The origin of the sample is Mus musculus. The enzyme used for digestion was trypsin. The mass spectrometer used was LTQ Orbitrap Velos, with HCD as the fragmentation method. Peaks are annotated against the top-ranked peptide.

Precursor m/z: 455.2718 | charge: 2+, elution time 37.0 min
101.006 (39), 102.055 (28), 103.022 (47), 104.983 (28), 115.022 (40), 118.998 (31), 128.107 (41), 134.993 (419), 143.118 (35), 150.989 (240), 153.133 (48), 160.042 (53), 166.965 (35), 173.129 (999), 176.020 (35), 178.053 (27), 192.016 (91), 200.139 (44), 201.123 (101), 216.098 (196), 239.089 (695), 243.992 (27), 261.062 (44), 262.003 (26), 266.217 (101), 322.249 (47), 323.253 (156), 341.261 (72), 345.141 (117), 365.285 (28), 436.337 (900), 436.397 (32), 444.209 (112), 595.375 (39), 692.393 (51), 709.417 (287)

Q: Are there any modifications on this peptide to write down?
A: Yes - a heavy SILAC label on K8.

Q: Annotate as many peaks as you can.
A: 153.13 = y1+, 266.22 = y2+, 365.29 = y3+, 595.38 = y5+, 709.42 = y6+, 201.12 = b2+, 692.39 = y6-NH3+, 173.13 = a2+, 345.14 = int(NTE), 444.21 = int(NTEV), 102.06 = immonium E

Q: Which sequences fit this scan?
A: SINTEVLK[Label:13C(6)]
Confidence in the match: very strong, 99%

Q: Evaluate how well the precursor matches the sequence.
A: theoretical_mz=455.2710; error=+1.8 ppm.